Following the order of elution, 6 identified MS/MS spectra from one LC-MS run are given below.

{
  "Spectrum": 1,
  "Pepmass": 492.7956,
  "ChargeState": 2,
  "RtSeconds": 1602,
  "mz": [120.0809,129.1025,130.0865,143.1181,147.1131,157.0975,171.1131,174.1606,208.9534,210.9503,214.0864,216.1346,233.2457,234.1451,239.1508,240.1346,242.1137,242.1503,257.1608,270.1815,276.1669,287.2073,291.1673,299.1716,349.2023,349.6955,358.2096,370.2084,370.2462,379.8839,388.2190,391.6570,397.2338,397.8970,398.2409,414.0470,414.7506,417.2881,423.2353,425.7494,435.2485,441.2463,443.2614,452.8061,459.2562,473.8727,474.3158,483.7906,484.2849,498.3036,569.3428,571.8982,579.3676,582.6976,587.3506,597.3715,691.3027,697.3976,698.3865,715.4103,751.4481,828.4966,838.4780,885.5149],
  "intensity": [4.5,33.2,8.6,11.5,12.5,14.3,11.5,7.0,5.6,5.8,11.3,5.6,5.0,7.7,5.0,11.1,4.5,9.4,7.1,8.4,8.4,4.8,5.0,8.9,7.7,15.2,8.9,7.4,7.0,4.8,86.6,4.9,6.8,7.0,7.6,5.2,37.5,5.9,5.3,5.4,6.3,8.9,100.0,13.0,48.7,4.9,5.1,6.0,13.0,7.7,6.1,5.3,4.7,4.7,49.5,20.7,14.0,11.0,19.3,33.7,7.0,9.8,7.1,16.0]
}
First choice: VGLQKAPGSK (confident, 99%)
Labelled peaks: 147.1131 [y1], 234.1451 [y2], 291.1673 [y3], 388.2190 [y4], 459.2562 [y5], 587.3506 [y6], 715.4103 [y7], 358.2096 [y7 2+], 828.4966 [y8], 414.7506 [y8 2+], 885.5149 [y9], 443.2614 [y9 2+], 157.0975 [b2], 270.1815 [b3], 398.2409 [b4], 597.3715 [b6], 751.4481 [b8], 838.4780 [b9], 130.0865 [y1-NH3], 216.1346 [y2-H2O], 370.2084 [y4-H2O], 441.2463 [y5-H2O], 569.3428 [y6-H2O], 697.3976 [y7-H2O], 698.3865 [y7-NH3], 349.2023 [y7-H2O 2+], 349.6955 [y7-NH3 2+], 579.3676 [b6-H2O], 129.1025 [a2], 370.2462 [a4], 483.7906 [p-H2O 2+], 484.2849 [p-NH3 2+], 143.1181 [int(GL-CO)], 171.1131 [int(GL)], 242.1137 [int(PGS)], 242.1503 [int(LQ)], 257.1608 [int(QK)], 299.1716 [int(GLQ)]

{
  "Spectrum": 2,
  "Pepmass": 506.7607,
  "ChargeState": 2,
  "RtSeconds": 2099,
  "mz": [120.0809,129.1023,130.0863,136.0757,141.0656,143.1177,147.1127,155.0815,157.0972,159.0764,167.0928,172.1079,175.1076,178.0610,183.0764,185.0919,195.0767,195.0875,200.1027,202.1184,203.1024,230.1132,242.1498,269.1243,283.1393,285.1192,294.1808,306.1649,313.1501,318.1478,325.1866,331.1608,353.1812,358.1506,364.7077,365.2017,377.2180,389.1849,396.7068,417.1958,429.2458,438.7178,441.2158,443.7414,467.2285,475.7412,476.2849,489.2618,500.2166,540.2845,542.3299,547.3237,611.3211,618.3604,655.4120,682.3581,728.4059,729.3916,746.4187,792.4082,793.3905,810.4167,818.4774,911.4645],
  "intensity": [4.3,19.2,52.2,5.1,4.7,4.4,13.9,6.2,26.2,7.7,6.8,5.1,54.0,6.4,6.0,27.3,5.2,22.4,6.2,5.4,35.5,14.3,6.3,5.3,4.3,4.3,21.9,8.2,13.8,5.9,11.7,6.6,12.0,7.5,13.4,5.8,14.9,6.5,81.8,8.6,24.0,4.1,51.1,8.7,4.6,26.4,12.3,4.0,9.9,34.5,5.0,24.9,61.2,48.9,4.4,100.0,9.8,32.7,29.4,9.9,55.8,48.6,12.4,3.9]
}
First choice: TTQAAVM[+15.9949]FK (confident, 99%)
Labelled peaks: 147.1127 [y1], 294.1808 [y2], 441.2158 [y3], 540.2845 [y4], 611.3211 [y5], 306.1649 [y5 2+], 682.3581 [y6], 810.4167 [y7], 911.4645 [y8], 203.1024 [b2], 331.1608 [b3], 129.1023 [y1-H2O], 130.0863 [y1-NH3], 377.2180 [y3-CH4SO], 476.2849 [y4-CH4SO], 547.3237 [y5-CH4SO], 618.3604 [y6-CH4SO], 746.4187 [y7-CH4SO], 793.3905 [y7-NH3], 185.0919 [b2-H2O], 313.1501 [b3-H2O], 175.1076 [a2], 172.1079 [int(QA-CO)], 200.1027 [int(QA)], 202.1184 [int(TQ-CO)], 230.1132 [int(TQ)], 242.1498 [int(AAV)], 318.1478 [int(AVM[+15.9949])], 389.1849 [int(AAVM[+15.9949])], 120.0809 [imm. F]

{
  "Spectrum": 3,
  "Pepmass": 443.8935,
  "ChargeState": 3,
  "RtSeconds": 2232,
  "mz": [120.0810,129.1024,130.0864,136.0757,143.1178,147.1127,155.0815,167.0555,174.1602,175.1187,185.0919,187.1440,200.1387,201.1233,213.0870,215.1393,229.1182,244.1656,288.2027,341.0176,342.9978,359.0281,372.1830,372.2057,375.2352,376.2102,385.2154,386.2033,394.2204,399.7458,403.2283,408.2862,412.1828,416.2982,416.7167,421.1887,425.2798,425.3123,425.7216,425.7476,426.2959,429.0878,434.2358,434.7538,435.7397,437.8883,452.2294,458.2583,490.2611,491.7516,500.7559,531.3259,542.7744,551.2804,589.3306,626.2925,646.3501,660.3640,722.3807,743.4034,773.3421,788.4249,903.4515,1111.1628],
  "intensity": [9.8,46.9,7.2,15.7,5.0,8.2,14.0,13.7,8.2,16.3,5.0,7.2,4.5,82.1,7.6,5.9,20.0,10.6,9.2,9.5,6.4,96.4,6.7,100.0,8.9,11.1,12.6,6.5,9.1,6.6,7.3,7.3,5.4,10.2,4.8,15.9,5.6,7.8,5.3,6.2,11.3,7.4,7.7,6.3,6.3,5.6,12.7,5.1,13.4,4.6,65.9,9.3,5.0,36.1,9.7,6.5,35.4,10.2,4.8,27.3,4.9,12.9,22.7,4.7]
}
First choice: DLTPDQEDKIR (confident, 99%)
Labelled peaks: 175.1187 [y1], 288.2027 [y2], 416.2982 [y3], 531.3259 [y4], 660.3640 [y5], 788.4249 [y6], 903.4515 [y7], 452.2294 [y7 2+], 500.7559 [y8 2+], 551.2804 [y9 2+], 229.1182 [b2], 200.1387 [y3-NH3 2+], 386.2033 [y6-NH3 2+], 491.7516 [y8-H2O 2+], 201.1233 [a2], 437.8883 [p-H2O 3+]

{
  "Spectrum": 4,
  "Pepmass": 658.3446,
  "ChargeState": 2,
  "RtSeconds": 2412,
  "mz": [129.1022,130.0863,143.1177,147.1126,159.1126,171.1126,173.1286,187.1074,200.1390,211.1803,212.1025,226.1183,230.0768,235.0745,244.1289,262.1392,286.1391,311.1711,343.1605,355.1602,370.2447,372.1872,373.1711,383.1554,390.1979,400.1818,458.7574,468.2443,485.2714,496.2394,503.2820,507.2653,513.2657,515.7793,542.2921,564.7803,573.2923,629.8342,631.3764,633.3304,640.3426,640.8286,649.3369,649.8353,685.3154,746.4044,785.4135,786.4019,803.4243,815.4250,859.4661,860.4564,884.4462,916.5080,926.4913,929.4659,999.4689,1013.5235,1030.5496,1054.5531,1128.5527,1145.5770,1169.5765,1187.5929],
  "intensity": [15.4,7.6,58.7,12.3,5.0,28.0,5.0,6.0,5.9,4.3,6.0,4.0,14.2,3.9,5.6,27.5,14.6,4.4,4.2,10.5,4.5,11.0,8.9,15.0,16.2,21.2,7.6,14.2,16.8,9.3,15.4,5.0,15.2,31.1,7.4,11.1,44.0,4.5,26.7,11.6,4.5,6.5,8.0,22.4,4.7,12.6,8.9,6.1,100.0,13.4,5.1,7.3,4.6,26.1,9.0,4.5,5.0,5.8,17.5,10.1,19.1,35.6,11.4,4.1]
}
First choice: GIDNLGDKLQDK (confident, 99%)
Labelled peaks: 147.1126 [y1], 262.1392 [y2], 390.1979 [y3], 503.2820 [y4], 631.3764 [y5], 746.4044 [y6], 803.4243 [y7], 916.5080 [y8], 458.7574 [y8 2+], 1030.5496 [y9], 515.7793 [y9 2+], 1145.5770 [y10], 573.2923 [y10 2+], 629.8342 [y11 2+], 171.1126 [b2], 286.1391 [b3], 400.1818 [b4], 513.2657 [b5], 685.3154 [b7], 926.4913 [b9], 1054.5531 [b10], 1169.5765 [b11], 129.1022 [y1-H2O], 130.0863 [y1-NH3], 244.1289 [y2-H2O], 372.1872 [y3-H2O], 373.1711 [y3-NH3], 485.2714 [y4-H2O], 785.4135 [y7-H2O], 786.4019 [y7-NH3], 1013.5235 [y9-NH3], 507.2653 [y9-NH3 2+], 1128.5527 [y10-NH3], 564.7803 [y10-NH3 2+], 383.1554 [b4-NH3], 496.2394 [b5-NH3], 143.1177 [a2], 649.3369 [p-H2O 2+], 649.8353 [p-NH3 2+], 230.0768 [int(DN)], 343.1605 [int(IDN)], 370.2447 [int(KLQ)]

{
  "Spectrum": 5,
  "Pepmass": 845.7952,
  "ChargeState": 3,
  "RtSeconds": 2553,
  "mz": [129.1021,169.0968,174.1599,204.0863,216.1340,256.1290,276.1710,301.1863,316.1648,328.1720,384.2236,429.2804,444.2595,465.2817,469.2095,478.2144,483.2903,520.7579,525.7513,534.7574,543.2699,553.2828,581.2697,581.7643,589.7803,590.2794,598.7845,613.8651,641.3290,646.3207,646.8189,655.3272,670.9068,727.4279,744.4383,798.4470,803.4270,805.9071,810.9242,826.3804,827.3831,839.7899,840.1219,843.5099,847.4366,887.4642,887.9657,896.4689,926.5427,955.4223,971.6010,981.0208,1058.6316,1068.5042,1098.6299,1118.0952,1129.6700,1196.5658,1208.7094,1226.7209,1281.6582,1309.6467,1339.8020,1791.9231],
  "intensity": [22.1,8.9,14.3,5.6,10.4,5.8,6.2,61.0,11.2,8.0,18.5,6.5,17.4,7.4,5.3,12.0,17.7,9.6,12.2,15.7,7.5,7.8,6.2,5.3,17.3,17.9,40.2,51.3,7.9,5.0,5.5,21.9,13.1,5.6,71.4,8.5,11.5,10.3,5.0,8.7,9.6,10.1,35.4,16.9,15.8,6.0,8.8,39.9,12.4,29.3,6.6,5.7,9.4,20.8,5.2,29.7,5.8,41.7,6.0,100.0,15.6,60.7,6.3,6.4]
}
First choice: GRNPQTGDEIQIPASKVPAFKPGK (confident, 99%)
Labelled peaks: 301.1863 [y3], 429.2804 [y4], 744.4383 [y7], 843.5099 [y8], 971.6010 [y9], 1058.6316 [y10], 1129.6700 [y11], 1226.7209 [y12], 613.8651 [y12 2+], 1339.8020 [y13], 328.1720 [b3], 553.2828 [b5], 826.3804 [b8], 955.4223 [b9], 478.2144 [b9 2+], 1068.5042 [b10], 534.7574 [b10 2+], 1196.5658 [b11], 598.7845 [b11 2+], 1309.6467 [b12], 655.3272 [b12 2+], 1791.9231 [b17], 896.4689 [b17 2+], 1118.0952 [b21 2+], 129.1021 [y1-H2O], 1208.7094 [y12-H2O], 469.2095 [b9-H2O 2+], 525.7513 [b10-H2O 2+], 589.7803 [b11-H2O 2+], 646.3207 [b12-H2O 2+], 646.8189 [b12-NH3 2+], 887.4642 [b17-H2O 2+], 1281.6582 [a12], 839.7899 [p-H2O 3+], 840.1219 [p-NH3 3+], 169.0968 [int(PA)], 216.1340 [int(SK)], 256.1290 [int(PAS)], 276.1710 [int(FK)], 316.1648 [int(PAF)], 384.2236 [int(PASK)], 444.2595 [int(PAFK)], 483.2903 [int(PASKV)], 590.2794 [b11-H2O 2+ 13C], 887.9657 [b17-H2O 2+ 13C]

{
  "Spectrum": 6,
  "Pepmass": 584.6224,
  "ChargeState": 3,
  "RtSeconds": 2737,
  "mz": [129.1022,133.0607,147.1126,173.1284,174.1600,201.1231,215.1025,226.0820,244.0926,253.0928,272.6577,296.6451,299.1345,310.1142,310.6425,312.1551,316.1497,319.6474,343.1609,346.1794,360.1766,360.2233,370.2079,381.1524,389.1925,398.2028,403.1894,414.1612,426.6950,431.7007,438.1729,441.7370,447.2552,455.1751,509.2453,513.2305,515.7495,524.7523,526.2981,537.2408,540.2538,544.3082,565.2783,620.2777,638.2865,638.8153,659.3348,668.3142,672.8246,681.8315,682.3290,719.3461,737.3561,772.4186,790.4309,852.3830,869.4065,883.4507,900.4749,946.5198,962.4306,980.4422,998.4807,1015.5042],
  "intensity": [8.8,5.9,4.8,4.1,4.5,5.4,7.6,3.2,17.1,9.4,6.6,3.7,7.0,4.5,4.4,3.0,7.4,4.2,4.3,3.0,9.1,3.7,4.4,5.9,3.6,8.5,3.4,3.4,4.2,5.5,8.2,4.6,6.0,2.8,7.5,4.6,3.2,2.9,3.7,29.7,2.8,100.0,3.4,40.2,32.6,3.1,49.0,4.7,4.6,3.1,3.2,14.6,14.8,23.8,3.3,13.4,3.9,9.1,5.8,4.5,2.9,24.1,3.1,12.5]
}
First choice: DHGAGVTVDQIDPSNVK (confident, 99%)
Labelled peaks: 147.1126 [y1], 360.2233 [y3], 447.2552 [y4], 544.3082 [y5], 272.6577 [y5 2+], 659.3348 [y6], 772.4186 [y7], 900.4749 [y8], 1015.5042 [y9], 253.0928 [b2], 310.1142 [b3], 381.1524 [b4], 438.1729 [b5], 537.2408 [b6], 638.2865 [b7], 319.6474 [b7 2+], 737.3561 [b8], 852.3830 [b9], 426.6950 [b9 2+], 980.4422 [b10], 129.1022 [y1-H2O], 526.2981 [y5-H2O], 883.4507 [y8-NH3], 441.7370 [y8-H2O 2+], 998.4807 [y9-NH3], 620.2777 [b7-H2O], 310.6425 [b7-H2O 2+], 719.3461 [b8-H2O], 360.1766 [b8-H2O 2+], 962.4306 [b10-H2O], 509.2453 [a6], 173.1284 [int(VT-CO)], 201.1231 [int(VT)], 215.1025 [int(VD)], 244.0926 [int(DQ)], 299.1345 [int(PSN)], 316.1497 [int(TVD)], 343.1609 [int(VDQ)], 398.2028 [int(PSNV)], 414.1612 [int(DPSN)]

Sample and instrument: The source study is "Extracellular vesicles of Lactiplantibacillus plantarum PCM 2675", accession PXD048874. Sample conditions: organism: Lactiplantibacillus plantarum; strain: PCM 2675; material: extracellular vesicles; medium: MRS agar. Digestion of the proteins employed trypsin. The peptides were measured on Q Exactive HF.